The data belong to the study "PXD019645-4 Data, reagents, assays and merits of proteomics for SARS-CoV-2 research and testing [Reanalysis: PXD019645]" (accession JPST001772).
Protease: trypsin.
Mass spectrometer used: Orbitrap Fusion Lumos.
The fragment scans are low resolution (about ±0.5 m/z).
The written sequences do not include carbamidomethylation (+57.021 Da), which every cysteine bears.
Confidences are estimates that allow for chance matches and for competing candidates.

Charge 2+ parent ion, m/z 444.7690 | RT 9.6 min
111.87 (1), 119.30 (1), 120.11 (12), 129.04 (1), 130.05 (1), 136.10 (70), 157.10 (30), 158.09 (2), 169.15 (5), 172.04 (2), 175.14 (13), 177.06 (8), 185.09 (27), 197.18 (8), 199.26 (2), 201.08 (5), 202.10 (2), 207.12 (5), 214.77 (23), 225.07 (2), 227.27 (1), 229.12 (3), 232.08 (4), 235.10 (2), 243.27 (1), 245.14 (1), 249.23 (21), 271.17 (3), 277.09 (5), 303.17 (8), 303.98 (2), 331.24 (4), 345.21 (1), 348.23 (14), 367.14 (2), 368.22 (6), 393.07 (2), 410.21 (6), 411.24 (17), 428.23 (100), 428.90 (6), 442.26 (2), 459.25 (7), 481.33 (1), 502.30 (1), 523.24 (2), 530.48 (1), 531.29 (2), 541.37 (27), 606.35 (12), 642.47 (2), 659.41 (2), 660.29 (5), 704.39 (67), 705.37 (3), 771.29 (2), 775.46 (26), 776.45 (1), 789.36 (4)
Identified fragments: 175.14 y(1) | 232.08 y(2) | 331.24 y(3) | 428.23 y(4) | 214.77 y(4) 2+ | 541.37 y(5) | 271.17 y(5) 2+ | 704.39 y(6) | 775.46 y(7) | 185.09 b(2) | 348.23 b(3) | 411.24 y(4)-NH3 | 157.10 y(1)-H2O or a(2) | 136.10 imm(Y) | 705.37 y(6) iso1 | 776.45 y(7) iso1
Leading candidate: LAYLPVGR
Match confidence: 99%
Competing matches: -
Molecular formula: C42H69N11O10
Calculated monoisotopic mass: 887.5229 Da
Explained intensity: 72%
Bond coverage: 7 of 7